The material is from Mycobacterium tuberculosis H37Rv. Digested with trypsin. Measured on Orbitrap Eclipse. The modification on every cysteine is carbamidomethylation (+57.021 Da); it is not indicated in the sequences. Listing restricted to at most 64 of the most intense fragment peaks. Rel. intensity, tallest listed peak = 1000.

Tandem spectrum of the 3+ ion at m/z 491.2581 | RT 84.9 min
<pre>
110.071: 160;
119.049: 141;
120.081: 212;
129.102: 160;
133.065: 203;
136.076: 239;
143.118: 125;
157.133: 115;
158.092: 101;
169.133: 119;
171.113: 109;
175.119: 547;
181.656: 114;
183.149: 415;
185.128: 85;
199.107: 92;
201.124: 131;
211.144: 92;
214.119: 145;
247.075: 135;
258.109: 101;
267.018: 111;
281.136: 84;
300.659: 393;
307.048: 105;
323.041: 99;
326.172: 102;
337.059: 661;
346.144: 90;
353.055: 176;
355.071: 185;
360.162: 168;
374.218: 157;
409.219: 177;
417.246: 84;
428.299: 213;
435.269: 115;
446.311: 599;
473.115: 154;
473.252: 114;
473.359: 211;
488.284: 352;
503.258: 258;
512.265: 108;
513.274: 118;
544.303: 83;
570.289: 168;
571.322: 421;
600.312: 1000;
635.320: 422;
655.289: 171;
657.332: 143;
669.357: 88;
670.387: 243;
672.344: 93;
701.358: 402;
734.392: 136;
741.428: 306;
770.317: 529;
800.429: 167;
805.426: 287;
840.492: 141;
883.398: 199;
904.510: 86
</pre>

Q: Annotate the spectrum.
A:
175.119,y1 +R
374.218,y3 +QA
503.258,y4 +E
600.312,y5 +P
300.659,y5^2+
701.358,y6 +T
800.429,y7 +V
214.119,b3 +GGV
672.344,b7
158.092,y1-NH3
346.144,int. MDV
360.162,int. IMD

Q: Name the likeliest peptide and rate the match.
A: GGVIMDVVTPEQAR
Probability: 0.99
Probably mixed in: IAEGAGAVAVM[+15.9949]ALER (3+, m/z 491.93): b2 185.128, y3 417.246, y4 488.284, b7 570.289, y5 635.320, b8 669.357, y6 734.392, y7 805.426